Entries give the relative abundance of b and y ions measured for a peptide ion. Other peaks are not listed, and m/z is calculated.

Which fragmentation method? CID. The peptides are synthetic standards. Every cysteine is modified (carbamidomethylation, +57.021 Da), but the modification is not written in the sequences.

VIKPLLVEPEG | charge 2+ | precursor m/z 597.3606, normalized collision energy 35
205.08=60 (y2) / 213.16=30 (b2) / 302.13=490 (y3) / 341.25=60 (b3) / 431.18=440 (y4) / 491.28=20 (y9++) / 495.32=40 (b9++) / 530.25=70 (y5) / 551.39=170 (b5) / 559.84=110 (b10++) /
643.33=60 (y6) / 664.48=140 (b6) / 763.54=999 (b7) / 853.47=519 (y8) / 892.59=829 (b8) / 981.56=190 (y9)

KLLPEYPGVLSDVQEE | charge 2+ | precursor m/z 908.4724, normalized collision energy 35
277.10=20 (y2) / 355.27=230 (b3) / 405.16=100 (y3) / 504.23=40 (y4) / 555.83=10 (b10++) / 581.37=130 (b5) / 599.35=20 (b11++) / 619.26=30 (y5) / 656.86=40 (b12++) / 706.29=180 (y6) /
744.43=949 (b6) / 770.42=200 (b14++) / 819.37=380 (y7) / 834.95=869 (b15++) / 841.48=40 (b7) / 898.50=20 (b8) / 918.44=10 (y8) / 975.46=20 (y9) / 997.57=579 (b9) / 1072.52=999 (y10) /
1110.66=380 (b10) / 1197.69=120 (b11) / 1235.58=170 (y11) / 1312.71=110 (b12) / 1411.78=380 (b13) / 1461.67=549 (y13) / 1539.84=190 (b14) / 1574.76=40 (y14)

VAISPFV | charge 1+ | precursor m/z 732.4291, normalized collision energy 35
265.15=90 (y2) / 362.21=999 (y3) / 371.23=50 (b4) / 449.24=380 (y4) / 468.28=40 (b5) / 562.32=110 (y5) / 615.35=260 (b6) / 633.36=70 (y6)

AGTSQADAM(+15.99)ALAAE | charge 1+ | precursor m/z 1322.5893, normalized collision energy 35
474.26=32 (y5) / 516.24=32 (b6) / 621.29=32 (y6) / 631.27=86 (b7) / 692.33=43 (y7) / 702.31=75 (b8) / 807.36=21 (y8) / 849.34=97 (b9) / 878.39=32 (y9) / 920.38=226 (b10) /
1006.45=32 (y10) / 1033.46=591 (b11) / 1093.48=140 (y11) / 1104.50=806 (b12) / 1175.54=999 (b13) / 1194.53=21 (y12) / 1251.55=11 (y13)

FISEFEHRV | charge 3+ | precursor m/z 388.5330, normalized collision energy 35
261.16=80 (b2) / 344.18=20 (y5++) / 452.22=999 (y7++) / 508.76=90 (y8++)

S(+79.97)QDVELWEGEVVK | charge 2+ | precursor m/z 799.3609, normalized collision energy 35
246.18=60 (y2) / 296.06=140 (b2) / 345.25=190 (y3) / 411.09=250 (b3) / 423.72=80 (y7++) / 474.29=110 (y4) / 510.16=210 (b4) / 531.31=430 (y5) / 544.78=60 (y9++) / 594.32=30 (y10++) /
639.20=220 (b5) / 651.83=180 (y11++) / 660.36=809 (y6) / 715.86=100 (y12++) / 752.29=230 (b6) / 846.44=779 (y7) / 938.37=160 (b7) / 959.52=769 (y8) / 1067.41=120 (b8) / 1088.56=999 (y9) /
1124.43=30 (b9) / 1187.63=180 (y10) / 1253.47=100 (b10) / 1302.66=130 (y11) / 1352.54=70 (b11) / 1451.61=110 (b12)

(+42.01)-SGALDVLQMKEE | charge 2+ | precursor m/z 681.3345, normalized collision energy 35
258.11=100 (b3) / 277.10=230 (y2) / 371.19=110 (b4) / 389.19=40 (y6++) / 405.20=350 (y3) / 486.22=140 (b5) / 536.24=350 (y4) / 543.29=190 (b10++) / 552.78=40 (y9++) / 585.29=460 (b6) /
588.30=20 (y10++) / 607.81=280 (b11++) / 616.81=120 (y11++) / 664.30=370 (y5) / 698.37=430 (b7) / 777.38=220 (y6) / 826.43=150 (b8) / 876.45=50 (y7) / 957.47=999 (b9) / 991.48=100 (y8) /
1085.57=470 (b10) / 1104.56=30 (y9) / 1214.61=460 (b11)

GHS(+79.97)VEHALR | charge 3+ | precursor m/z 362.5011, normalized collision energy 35
175.12=445 (y1) / 180.12=12 (y3++) / 181.55=12 (b3++) / 195.09=770 (b2) / 248.65=891 (y4++) / 288.20=361 (y2) / 295.60=24 (b5++) / 313.17=144 (y5++) / 359.24=84 (y3) / 399.65=156 (b7++) /
446.21=999 (y7++) / 456.19=144 (b8++) / 461.15=48 (b4) / 496.30=277 (y4) / 514.74=48 (y8++) / 590.20=169 (b5) / 625.34=36 (y5)

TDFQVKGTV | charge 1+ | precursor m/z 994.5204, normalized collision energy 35
364.15=50 (b3) / 404.25=390 (y4) / 492.21=270 (b4) / 503.32=230 (y5) / 591.28=999 (b5) / 631.38=40 (y6) / 719.37=100 (b6) / 776.39=410 (b7) / 778.45=699 (y7) / 877.44=849 (b8)

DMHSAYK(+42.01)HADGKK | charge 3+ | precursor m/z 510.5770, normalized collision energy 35
147.11=36 (y1) / 247.07=36 (b2) / 328.18=60 (y6++) / 332.23=193 (y3) / 384.13=265 (b3) / 413.23=36 (y7++) / 438.19=48 (b7++) / 447.26=108 (y4) / 471.17=96 (b4) / 494.76=193 (y8++) /
506.72=12 (b8++) / 518.29=120 (y5) / 530.28=144 (y9++) / 542.20=181 (b5) / 573.80=505 (y10++) / 599.75=385 (b10++) / 628.26=72 (b11++) / 642.33=806 (y11++) / 655.35=144 (y6) / 692.31=999 (b12++) /
705.27=60 (b6) / 707.85=12 (y12++) / 825.46=12 (y7) / 875.37=96 (b7) / 1083.47=12 (b9)

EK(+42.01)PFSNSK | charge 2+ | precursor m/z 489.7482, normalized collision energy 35
147.11=10 (y1) / 234.14=20 (y2) / 300.16=110 (b2) / 340.17=120 (y6++) / 348.19=30 (y3) / 416.70=10 (b7++) / 425.23=10 (y7++) / 435.22=130 (y4) / 582.29=20 (y5) / 679.34=999 (y6) /
832.38=20 (b7)

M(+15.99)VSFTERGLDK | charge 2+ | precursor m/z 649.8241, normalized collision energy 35
247.11=222 (b2) / 262.14=222 (y2) / 334.14=111 (b3) / 432.25=222 (y4) / 526.77=666 (y9++) / 576.31=222 (y10++) / 588.35=555 (y5) / 717.39=222 (y6) / 818.44=444 (y7) / 867.40=111 (b7) /
965.51=333 (y8) / 1037.51=333 (b9) / 1052.54=999 (y9) / 1152.54=666 (b10)

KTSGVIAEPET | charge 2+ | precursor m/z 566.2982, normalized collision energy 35
249.11=20 (y2) / 329.20=20 (b7++) / 346.16=669 (y3) / 442.25=20 (b9++) / 473.27=360 (b5) / 475.20=150 (y4) / 506.77=210 (b10++) / 546.24=120 (y5) / 586.36=260 (b6) / 657.39=260 (b7) /
659.32=310 (y6) / 786.44=999 (b8) / 883.49=20 (b9) / 902.45=10 (y9) / 1012.53=150 (b10)

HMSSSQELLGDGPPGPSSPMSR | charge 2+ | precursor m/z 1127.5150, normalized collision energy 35
490.24=60 (y4) / 577.28=30 (y5) / 658.26=10 (b6) / 761.36=80 (y7) / 787.30=60 (b7) / 818.38=40 (y8) / 882.90=20 (b18++) / 900.39=100 (b8) / 915.44=70 (y9) / 993.47=30 (y20++) /
996.94=20 (b20++) / 1012.49=210 (y10) / 1013.47=320 (b9) / 1058.99=20 (y21++) / 1069.51=999 (y11) / 1070.49=460 (b10) / 1184.54=70 (y12) / 1185.52=749 (b11) / 1241.56=270 (y13) / 1242.54=220 (b12) /
1339.59=40 (b13) / 1354.64=100 (y14) / 1436.65=10 (b14) / 1467.73=70 (y15) / 1493.67=50 (b15) / 1596.77=40 (y16) / 1677.75=20 (b17) / 1724.83=10 (y17) / 1764.79=30 (b18) / 1811.86=10 (y18) /
1898.89=20 (y19) / 1985.92=80 (y20)